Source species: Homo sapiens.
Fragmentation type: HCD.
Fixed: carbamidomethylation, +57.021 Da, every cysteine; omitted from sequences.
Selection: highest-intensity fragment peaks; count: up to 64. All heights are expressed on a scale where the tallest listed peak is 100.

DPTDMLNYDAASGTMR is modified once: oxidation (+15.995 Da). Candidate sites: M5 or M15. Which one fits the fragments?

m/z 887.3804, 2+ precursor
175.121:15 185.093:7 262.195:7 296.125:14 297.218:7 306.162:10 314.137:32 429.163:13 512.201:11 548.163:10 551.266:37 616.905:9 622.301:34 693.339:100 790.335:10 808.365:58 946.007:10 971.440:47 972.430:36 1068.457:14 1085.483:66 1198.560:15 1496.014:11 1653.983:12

The site that agrees with y7 at 693.339, y8 at 808.365 and y10 at 1085.483 is M5 and not M15. M5 bears the modification, and the peptide is DPTDM[Oxidation]LNYDAASGTMR.

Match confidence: 99%
Marked peaks: y1 175.12; a2 185.09; b3-H2O 296.13; y2 306.16; b3 314.14; b4 429.16; b5-CH4SO 512.20; y5 551.27; y6 622.30; y7 693.34; y8 808.37; y9 971.44; y10-NH3 1068.46; y10 1085.48; y11 1198.56